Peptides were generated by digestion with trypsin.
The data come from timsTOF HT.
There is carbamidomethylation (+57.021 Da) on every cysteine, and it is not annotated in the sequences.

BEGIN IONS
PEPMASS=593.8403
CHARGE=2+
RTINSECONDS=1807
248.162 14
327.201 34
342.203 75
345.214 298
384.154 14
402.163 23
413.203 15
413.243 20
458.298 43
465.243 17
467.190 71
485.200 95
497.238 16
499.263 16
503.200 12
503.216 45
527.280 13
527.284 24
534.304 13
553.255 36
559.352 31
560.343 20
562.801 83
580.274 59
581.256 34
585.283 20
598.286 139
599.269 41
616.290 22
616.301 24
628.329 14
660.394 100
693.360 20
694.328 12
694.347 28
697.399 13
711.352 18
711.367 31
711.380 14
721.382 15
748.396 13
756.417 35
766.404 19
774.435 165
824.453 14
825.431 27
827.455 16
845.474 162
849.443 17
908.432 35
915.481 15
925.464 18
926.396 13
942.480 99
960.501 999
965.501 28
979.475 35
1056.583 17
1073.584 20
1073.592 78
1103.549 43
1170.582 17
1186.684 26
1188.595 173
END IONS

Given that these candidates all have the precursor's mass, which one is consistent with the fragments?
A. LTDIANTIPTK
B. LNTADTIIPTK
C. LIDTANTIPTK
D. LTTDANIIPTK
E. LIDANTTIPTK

The peptide is LIDANTTIPTK (E). The b and y ion matches total 6 for A, 5 for B, 9 for C, 5 for D and 13 for E.

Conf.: 99%
Ion assignments:
248.16 → y2
345.21 → y3
458.30 → y4
559.35 → y5
660.39 → y6
774.44 → y7
845.47 → y8
960.50 → y9
1073.58 → y10
342.20 → b3
413.24 → b4
527.28 → b5
628.33 → b6
327.20 → y3-H2O
827.46 → y8-H2O
711.37 → b7-H2O
824.45 → b8-H2O
825.43 → b8-NH3
402.16 → int(DANT)